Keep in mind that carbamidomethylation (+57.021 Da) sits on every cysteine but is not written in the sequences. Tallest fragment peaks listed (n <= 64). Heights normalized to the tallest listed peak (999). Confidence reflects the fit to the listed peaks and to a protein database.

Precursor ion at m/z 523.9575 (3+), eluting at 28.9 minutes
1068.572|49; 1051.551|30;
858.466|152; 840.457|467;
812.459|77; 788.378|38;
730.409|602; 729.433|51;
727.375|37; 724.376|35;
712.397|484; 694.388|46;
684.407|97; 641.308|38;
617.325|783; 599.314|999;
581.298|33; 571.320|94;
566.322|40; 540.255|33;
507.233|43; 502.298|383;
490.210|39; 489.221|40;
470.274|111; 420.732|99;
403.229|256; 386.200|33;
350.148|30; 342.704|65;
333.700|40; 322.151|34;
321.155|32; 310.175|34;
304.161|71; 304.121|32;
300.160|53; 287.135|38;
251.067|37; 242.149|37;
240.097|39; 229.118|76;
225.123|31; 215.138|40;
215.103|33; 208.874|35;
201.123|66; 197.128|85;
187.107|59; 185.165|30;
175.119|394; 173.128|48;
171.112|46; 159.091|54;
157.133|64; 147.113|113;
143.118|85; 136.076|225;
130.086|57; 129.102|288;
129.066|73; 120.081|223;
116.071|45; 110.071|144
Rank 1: IRAEEIQIDVVER (99%)
Mods: none | Chemical formula: C67H116N20O23 | Precursor mass error: -1.0 ppm | Intensity explained: 70% | Bonds covered: 9 of 12 | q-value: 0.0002 | Measured neutral mass: 1568.851 Da | Stretches of unproven order: I1-E4
What each peak is: 175.119 (y1); 187.107 (int(DV-28)); 201.123 (int(ID-28)); 215.103 (int(DV)); 229.118 (int(ID)); 242.149 (int(IQ)); 287.135 (y2-17); 300.160 (b5^2+); 304.161 (y2); 386.200 (y3-17); 403.229 (y3); 420.732 (b7^2+); 470.274 (b4); 502.298 (y4); 571.320 (a5); 581.298 (b5-18); 599.314 (b5); 617.325 (y5); 684.407 (a6); 694.388 (b6-18); 712.397 (b6); 730.409 (y6); 812.459 (a7); 840.457 (b7); 858.466 (y7); 1068.572 (b9)

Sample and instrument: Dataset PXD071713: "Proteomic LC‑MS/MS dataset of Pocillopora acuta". Species sampled: Pocillopora acuta. Experimental condition: material: whole larvae (pool of 10); time: stage 4 settler. The proteins were cleaved with trypsin. Data were collected with HCD fragmentation on Q Exactive HF.